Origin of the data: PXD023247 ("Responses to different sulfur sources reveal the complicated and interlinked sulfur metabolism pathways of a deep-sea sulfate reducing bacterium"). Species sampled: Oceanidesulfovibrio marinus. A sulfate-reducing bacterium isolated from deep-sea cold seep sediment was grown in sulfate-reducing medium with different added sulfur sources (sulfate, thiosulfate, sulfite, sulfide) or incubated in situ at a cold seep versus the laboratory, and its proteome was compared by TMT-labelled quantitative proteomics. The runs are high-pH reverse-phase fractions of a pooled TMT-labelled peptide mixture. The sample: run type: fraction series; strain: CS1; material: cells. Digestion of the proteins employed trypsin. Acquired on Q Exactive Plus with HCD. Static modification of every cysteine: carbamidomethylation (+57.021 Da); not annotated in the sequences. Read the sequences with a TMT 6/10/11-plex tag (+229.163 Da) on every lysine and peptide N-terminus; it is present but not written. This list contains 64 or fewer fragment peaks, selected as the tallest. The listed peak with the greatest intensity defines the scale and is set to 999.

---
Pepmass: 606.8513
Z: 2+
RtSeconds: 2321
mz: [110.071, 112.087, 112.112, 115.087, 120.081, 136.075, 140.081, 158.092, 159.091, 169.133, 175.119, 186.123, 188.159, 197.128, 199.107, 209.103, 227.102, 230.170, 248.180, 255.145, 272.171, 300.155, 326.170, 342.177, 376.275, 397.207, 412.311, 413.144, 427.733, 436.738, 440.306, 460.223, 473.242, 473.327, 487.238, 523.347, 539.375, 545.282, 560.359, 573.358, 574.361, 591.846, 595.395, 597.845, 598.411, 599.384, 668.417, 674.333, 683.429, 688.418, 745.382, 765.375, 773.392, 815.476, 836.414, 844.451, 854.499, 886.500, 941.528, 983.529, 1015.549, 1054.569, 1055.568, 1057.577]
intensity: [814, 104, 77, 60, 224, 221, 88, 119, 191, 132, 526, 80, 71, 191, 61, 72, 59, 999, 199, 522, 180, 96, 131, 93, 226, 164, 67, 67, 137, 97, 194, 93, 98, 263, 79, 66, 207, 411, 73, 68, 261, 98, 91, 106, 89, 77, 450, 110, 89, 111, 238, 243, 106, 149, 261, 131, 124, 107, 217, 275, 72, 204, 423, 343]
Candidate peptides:
* PLVEWSPR | 99%
Explained intensity: 38%; Source protein: Hemerythrin (DQK91_08710, A0A6P1ZJ82); Location: 2-9; Taxon: Oceanidesulfovibrio marinus; Order taken from the database: P1-L2
Peak identities: 175.12 (y1) | 272.17 (y2) | 545.28 (y4) | 773.39 (y6) | 440.31 (b2) | 539.38 (b3) | 668.42 (b4) | 854.50 (b5) | 941.53 (b6) | 158.09 (y1-NH3) | 255.15 (y2-NH3) | 342.18 (y3-NH3) | 412.31 (a2) | 597.85 (precursor-H2O++) | 112.09 (imm(R-NH3)) | 159.09 (imm(W)) | 230.17 (cleaved tag)